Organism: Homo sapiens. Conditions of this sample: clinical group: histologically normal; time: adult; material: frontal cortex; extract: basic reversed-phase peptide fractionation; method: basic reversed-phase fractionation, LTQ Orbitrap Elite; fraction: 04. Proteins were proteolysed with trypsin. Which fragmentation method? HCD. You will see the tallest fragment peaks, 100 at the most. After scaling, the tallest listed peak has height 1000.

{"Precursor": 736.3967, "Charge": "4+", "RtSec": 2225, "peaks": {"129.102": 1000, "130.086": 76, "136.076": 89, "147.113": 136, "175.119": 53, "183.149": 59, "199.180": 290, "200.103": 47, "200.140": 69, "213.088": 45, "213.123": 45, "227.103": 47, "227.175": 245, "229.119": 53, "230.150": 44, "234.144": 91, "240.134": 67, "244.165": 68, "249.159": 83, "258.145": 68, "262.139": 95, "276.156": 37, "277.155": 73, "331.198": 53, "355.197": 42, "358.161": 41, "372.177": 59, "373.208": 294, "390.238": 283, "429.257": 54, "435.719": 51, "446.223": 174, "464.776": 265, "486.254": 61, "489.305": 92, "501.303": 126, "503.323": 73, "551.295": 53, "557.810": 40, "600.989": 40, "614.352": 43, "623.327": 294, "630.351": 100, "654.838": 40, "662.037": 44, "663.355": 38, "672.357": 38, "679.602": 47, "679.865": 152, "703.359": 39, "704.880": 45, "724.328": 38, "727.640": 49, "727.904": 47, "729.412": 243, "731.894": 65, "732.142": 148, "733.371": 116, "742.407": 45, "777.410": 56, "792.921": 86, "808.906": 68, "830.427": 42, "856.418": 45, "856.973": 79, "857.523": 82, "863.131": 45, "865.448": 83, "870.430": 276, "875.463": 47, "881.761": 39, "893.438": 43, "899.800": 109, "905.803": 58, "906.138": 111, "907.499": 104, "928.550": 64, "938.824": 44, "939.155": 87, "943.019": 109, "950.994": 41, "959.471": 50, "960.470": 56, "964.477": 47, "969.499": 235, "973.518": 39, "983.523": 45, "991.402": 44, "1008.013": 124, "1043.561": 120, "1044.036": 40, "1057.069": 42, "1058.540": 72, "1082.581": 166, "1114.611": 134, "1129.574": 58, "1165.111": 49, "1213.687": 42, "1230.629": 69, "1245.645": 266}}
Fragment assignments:
- 129.102: y1-H2O
- 130.086: y1-NH3
- 147.113: y1
- 258.145: y2-H2O
- 276.156: y2
- 355.197: y3-H2O
- 358.161: int. VEE
- 372.177: int. EEL
- 373.208: y3
- 429.257: y7^2+
- 464.776: y8^2+
- 486.254: b4
- 501.303: y4
- 557.810: y10^2+
- 614.352: b5
- 630.351: y5
- 662.037: y18^3+
- 679.602: y24^4+
- 679.865: b12^2+
- 729.412: y6
- 731.894: parent-H2O^4+
- 732.142: parent-NH3^4+
- 792.921: y14^2+
- 808.906: b14^2+
- 830.427: b7
- 856.973: y15^2+
- 865.448: b15^2+
- 905.803: y24^3+
- 906.138: y24^3+ iso1
- 907.499: y16^2+
- 928.550: y8
- 938.824: y25^3+
- 939.155: y25^3+ iso1
- 943.019: y17^2+
- 959.471: b8
- 960.470: b8 iso1
- 1008.013: b18^2+
- 1043.561: y9
- 1057.069: y19^2+
- 1058.540: b9
- 1114.611: y10
- 1129.574: b10
- 1165.111: y21^2+
- 1213.687: y11
- 1230.629: b11
Match: KVEEKSEEVATKEELVADAKVEKPEK (almost certain, 99%)
Precursor error: +2.8 ppm; Bonds covered: 22 of 25; From protein: Neurofilament medium polypeptide (NEFM, P07197); Location: 587-612